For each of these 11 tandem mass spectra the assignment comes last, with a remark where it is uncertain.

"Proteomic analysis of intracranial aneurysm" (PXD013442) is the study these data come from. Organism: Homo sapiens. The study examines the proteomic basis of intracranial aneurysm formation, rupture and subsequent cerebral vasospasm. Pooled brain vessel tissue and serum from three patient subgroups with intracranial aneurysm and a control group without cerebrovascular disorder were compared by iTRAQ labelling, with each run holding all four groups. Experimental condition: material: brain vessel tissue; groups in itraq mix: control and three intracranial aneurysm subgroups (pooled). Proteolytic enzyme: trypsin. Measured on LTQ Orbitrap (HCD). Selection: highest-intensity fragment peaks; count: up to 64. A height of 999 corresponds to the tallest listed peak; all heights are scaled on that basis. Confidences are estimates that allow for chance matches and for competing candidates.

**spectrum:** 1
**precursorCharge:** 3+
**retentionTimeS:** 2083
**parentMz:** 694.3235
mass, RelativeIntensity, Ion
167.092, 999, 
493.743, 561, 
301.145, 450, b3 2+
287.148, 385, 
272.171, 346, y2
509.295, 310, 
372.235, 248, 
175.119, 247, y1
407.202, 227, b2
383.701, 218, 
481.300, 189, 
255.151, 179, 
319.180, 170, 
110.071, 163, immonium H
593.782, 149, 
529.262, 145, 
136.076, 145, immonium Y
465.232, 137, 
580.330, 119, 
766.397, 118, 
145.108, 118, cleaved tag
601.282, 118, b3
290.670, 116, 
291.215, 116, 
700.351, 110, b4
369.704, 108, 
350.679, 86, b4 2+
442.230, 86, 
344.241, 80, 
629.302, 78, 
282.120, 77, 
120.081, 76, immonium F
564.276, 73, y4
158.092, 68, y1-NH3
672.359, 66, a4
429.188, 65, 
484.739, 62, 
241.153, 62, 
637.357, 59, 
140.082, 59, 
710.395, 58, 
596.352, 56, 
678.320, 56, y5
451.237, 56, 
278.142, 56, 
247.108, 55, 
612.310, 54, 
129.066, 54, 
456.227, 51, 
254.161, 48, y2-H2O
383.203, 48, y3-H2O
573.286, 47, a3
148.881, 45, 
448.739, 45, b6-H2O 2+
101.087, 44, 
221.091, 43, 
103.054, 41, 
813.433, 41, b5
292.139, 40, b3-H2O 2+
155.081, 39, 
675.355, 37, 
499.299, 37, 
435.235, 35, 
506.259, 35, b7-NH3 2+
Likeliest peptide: [iTRAQ4plex]-FDH[Carbamidomethyl]VITNM[Oxidation]NNNYEPR
How sure: 0.75

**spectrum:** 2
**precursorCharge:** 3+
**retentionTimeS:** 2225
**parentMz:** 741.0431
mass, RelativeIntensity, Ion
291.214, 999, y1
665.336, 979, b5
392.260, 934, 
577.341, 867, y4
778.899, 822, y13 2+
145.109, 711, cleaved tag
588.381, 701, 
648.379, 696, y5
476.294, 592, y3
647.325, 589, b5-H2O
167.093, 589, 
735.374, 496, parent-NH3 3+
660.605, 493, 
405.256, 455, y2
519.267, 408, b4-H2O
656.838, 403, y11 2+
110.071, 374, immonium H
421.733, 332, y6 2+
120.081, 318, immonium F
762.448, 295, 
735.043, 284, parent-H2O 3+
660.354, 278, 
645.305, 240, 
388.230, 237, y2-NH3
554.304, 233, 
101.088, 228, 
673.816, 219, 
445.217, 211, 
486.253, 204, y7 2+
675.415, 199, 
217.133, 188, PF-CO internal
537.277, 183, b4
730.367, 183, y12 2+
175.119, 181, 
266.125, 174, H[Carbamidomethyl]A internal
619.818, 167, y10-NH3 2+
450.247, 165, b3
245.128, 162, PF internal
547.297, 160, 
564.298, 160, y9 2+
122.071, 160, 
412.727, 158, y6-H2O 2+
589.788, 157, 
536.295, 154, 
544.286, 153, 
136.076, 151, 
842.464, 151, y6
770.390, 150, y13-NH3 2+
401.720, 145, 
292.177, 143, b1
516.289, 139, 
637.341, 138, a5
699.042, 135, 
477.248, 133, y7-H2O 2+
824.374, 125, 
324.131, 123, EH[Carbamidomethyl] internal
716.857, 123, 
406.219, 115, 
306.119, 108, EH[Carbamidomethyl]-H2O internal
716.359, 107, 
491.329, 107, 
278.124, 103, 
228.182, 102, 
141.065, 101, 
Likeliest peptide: [iTRAQ4plex]-FTGSQPFGQGVEH[Carbamidomethyl]ATANK[iTRAQ4plex]
How sure: 0.90
Mods: an iTRAQ 4-plex tag on the N-terminus, carbamidomethylation on H13 and an iTRAQ 4-plex tag on K18 | Calculated mass: 2220.1167 Da | Precursor error: -4.2 ppm | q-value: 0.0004 | Protein's organism: Homo sapiens | Stretches of unproven order: T2-G3, G8-Q9, G10-V11

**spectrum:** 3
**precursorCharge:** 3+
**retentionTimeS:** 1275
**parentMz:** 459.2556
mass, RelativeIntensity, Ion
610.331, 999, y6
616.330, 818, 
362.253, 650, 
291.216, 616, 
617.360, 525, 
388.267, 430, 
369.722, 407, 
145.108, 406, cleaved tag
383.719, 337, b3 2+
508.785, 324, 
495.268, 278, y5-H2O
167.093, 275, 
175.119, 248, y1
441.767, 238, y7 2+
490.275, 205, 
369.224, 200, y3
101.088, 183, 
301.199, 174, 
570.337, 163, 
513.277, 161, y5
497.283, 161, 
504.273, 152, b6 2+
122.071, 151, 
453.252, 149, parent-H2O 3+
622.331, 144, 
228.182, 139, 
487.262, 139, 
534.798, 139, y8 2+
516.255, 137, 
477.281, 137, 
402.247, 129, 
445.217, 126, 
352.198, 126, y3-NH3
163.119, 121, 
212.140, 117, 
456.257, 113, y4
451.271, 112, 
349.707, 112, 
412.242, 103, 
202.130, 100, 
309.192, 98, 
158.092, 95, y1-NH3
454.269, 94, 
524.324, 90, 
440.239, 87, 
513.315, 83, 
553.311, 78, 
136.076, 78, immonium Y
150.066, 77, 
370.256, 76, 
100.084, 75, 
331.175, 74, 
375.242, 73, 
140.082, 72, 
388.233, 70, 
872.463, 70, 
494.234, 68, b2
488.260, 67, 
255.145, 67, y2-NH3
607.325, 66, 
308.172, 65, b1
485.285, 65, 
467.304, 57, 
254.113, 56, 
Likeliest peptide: [iTRAQ4plex]-YE[Carbamidomethyl]K[iTRAQ4plex]PGSPPR
How sure: 0.90
Mods: an iTRAQ 4-plex tag on the N-terminus, carbamidomethylation on E2 and an iTRAQ 4-plex tag on K3 | Calculated mass: 1374.7499 Da | Precursor error: -3.6 ppm | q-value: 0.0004 | Protein's organism: Homo sapiens | Stretches of unproven order: none

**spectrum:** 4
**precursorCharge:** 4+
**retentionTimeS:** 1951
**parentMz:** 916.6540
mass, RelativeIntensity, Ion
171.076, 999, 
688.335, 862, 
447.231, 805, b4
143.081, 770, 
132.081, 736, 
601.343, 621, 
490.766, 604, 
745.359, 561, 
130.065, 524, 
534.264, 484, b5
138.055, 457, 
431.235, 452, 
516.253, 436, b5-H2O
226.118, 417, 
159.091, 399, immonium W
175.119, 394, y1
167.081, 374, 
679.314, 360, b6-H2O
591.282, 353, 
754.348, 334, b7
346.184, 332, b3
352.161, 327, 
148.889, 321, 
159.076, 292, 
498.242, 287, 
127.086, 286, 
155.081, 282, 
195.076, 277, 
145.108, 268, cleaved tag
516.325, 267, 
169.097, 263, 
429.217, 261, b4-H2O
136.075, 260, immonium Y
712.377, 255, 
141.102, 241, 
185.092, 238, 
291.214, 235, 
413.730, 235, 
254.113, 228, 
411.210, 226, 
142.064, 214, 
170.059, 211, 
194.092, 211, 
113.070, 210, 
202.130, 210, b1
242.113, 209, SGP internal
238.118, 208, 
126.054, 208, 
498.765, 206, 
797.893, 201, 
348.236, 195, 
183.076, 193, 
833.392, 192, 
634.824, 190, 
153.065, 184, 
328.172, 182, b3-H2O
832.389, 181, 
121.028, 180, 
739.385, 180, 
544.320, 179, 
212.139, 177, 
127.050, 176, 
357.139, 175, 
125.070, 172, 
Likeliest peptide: [iTRAQ4plex]-GGSTSYGTGSETESPRNPSSAGSWNSGSSGPGSTGN[Deamidated]R as its M+1 isotope
How sure: 0.60

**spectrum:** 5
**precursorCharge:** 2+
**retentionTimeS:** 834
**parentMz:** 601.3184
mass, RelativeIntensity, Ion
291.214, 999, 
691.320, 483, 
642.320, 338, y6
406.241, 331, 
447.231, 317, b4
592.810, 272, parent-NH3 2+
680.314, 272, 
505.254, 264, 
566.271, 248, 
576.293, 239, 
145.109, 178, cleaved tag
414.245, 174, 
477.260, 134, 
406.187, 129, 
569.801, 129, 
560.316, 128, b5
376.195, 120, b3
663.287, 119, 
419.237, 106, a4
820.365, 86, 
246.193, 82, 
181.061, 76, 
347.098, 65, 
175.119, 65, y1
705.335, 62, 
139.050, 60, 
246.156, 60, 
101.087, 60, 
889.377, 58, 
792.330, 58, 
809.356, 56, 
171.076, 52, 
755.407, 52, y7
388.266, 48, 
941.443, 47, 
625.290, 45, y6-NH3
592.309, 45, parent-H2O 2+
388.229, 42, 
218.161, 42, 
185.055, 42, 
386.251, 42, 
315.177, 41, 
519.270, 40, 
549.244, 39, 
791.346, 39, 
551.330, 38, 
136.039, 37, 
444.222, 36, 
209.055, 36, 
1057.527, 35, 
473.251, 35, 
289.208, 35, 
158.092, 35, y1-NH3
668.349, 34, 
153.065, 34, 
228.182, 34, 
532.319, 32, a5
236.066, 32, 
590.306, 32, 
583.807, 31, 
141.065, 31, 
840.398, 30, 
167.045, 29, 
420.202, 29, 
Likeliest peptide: [iTRAQ4plex]-SSGALP[Oxidation]GPAER
How sure: 0.35

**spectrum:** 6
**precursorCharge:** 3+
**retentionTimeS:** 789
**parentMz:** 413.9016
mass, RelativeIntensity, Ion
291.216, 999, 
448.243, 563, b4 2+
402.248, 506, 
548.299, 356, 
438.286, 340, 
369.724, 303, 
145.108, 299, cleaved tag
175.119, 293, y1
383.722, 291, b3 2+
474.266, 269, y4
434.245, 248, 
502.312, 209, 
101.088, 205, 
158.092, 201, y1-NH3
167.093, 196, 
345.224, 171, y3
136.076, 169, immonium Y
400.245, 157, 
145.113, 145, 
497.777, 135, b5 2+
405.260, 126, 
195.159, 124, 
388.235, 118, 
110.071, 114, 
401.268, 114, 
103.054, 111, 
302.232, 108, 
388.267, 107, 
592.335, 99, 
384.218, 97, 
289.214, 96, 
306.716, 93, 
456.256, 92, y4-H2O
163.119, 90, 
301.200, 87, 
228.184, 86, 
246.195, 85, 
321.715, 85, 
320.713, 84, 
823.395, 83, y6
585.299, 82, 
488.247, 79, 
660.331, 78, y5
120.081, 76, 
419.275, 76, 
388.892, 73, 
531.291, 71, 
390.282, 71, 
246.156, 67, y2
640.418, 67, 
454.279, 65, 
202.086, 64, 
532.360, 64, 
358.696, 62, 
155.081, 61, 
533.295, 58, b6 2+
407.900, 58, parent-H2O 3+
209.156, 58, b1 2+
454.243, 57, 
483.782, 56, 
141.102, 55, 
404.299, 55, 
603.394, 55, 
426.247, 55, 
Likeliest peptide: [iTRAQ4plex]-K[iTRAQ4plex]YE[Carbamidomethyl]EVAR
How sure: 0.75

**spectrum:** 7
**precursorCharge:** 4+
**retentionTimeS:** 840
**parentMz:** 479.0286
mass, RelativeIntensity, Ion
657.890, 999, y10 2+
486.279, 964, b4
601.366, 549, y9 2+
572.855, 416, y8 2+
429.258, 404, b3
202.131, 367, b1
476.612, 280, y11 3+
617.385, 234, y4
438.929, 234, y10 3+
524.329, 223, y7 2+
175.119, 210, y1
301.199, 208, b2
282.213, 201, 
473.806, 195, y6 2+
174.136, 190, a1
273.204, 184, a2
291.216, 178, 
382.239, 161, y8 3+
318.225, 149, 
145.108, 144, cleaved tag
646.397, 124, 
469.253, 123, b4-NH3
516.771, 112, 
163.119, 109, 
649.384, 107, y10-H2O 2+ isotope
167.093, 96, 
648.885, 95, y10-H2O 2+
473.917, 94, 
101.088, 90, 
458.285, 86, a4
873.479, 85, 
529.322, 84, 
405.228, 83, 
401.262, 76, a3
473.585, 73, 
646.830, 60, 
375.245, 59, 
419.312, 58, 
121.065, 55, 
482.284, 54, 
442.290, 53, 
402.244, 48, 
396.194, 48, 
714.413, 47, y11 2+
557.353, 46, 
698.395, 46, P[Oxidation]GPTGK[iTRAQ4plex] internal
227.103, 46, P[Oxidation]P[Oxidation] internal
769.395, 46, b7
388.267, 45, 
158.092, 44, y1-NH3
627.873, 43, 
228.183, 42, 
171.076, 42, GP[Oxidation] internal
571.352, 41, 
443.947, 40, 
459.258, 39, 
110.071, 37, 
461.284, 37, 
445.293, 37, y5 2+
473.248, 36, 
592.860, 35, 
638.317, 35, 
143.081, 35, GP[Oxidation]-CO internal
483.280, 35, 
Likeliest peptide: [iTRAQ4plex]-GVQGP[Oxidation]P[Oxidation]GPTGK[iTRAQ4plex]P[Oxidation]GK[iTRAQ4plex]R
How sure: 0.75

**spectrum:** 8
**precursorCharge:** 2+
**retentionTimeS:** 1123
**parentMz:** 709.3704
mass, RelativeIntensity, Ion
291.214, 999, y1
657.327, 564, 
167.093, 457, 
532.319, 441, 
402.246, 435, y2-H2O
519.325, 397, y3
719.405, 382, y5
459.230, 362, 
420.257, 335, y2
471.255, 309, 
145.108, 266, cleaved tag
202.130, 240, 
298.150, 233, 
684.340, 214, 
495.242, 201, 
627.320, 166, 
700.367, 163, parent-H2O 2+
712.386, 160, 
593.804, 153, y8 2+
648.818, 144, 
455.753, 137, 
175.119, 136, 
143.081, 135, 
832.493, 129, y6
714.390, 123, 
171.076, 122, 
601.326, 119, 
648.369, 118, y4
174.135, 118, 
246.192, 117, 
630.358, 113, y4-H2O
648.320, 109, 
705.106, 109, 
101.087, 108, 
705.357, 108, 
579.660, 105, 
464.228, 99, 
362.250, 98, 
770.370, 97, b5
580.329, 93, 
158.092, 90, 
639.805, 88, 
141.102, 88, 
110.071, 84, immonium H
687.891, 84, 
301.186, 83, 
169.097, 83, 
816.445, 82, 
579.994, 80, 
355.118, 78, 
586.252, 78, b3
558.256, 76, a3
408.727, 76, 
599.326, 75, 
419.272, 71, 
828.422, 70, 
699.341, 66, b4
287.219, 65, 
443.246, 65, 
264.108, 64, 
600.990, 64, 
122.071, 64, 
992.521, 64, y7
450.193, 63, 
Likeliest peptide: [iTRAQ4plex]-SH[Carbamidomethyl]C[Carbamidomethyl]IAEVEK[iTRAQ4plex]
How sure: 0.90
Mods: an iTRAQ 4-plex tag on the N-terminus, carbamidomethylation on H2, carbamidomethylation on C3 and an iTRAQ 4-plex tag on K9 | Calculated mass: 1416.7275 Da | Precursor error: -0.9 ppm | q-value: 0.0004 | Protein's organism: Bos taurus | Stretches of unproven order: none

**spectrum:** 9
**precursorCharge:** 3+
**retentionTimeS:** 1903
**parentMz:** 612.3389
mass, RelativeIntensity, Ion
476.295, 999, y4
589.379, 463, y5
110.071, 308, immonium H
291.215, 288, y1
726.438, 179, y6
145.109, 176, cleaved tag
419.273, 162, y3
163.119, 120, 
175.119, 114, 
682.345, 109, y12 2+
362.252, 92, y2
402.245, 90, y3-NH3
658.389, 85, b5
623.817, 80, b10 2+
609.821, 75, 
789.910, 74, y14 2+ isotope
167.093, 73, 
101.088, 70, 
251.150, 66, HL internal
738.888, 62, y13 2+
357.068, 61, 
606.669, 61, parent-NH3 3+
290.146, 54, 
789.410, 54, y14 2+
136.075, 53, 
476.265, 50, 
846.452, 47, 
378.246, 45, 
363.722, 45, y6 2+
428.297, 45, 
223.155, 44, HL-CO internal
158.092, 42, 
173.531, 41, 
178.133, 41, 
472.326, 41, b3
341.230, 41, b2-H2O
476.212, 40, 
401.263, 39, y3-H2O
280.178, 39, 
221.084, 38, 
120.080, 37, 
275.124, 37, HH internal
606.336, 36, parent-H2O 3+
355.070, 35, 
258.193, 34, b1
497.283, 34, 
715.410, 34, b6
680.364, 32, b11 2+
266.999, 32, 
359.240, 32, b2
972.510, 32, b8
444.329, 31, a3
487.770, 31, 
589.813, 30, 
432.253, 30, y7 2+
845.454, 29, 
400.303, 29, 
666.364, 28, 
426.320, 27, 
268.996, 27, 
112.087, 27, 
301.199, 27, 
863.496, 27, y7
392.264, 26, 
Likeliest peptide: [iTRAQ4plex]-LTIGEGQQ[Deamidated]HHLGGAK[iTRAQ4plex]
How sure: 0.55
Lower-ranked matches: [iTRAQ4plex]-LTIGEGQ[Deamidated]QHHLGGAK[iTRAQ4plex] (confidence 0.40)
Protein's organism: Homo sapiens

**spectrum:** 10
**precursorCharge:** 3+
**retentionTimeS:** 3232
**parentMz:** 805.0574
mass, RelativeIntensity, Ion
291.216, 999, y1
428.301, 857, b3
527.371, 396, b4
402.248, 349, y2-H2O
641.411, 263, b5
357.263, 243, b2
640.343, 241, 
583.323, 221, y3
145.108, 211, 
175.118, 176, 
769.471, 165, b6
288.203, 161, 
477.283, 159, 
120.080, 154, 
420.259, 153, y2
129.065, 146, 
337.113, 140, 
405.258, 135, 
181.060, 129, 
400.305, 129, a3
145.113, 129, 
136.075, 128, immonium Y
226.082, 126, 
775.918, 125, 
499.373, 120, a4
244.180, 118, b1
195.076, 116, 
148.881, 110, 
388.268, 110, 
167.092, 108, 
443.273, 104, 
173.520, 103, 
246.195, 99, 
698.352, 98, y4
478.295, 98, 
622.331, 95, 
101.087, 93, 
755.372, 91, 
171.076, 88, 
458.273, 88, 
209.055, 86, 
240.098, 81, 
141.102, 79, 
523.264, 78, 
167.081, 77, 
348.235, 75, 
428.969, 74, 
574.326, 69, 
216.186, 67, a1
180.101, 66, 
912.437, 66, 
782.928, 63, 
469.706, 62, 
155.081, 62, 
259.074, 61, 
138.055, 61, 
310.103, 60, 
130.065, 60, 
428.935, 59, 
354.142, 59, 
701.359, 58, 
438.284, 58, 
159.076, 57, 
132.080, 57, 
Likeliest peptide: [iTRAQ4plex]-VLAVNQE[Carbamidomethyl]NEQLM[Oxidation]EDYEK[iTRAQ4plex]
How sure: 0.25
Lower-ranked matches: [iTRAQ4plex]-VLAVNQENE[Carbamidomethyl]QLM[Oxidation]EDYEK[iTRAQ4plex] (confidence 0.20); [iTRAQ4plex]-VLAVNQENEQLM[Oxidation]E[Carbamidomethyl]DYEK[iTRAQ4plex] (confidence 0.15); [iTRAQ4plex]-VLAVNQENEQLM[Oxidation]ED[Carbamidomethyl]YEK[iTRAQ4plex] (confidence 0.05)

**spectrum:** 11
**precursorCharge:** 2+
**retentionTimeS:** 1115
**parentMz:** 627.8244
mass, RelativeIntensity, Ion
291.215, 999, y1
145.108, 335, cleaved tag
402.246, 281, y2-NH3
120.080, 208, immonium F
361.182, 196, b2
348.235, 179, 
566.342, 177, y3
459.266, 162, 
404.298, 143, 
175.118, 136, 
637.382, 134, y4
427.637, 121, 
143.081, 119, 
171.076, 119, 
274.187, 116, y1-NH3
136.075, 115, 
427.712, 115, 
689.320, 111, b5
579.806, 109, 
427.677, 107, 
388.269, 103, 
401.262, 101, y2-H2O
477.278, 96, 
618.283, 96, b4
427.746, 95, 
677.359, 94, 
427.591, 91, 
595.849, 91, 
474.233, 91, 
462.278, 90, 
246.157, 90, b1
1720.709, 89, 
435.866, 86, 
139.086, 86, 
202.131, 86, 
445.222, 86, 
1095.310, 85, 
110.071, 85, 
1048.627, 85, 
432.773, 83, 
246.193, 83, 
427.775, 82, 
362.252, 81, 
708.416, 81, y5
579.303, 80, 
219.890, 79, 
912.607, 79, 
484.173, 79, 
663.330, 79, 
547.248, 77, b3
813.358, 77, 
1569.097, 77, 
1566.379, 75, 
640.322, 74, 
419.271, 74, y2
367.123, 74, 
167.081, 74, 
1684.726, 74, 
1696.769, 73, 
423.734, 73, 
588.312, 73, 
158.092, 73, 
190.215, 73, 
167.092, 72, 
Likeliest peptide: [iTRAQ4plex]-TDE[Carbamidomethyl]AAFQK[iTRAQ4plex]
How sure: 0.40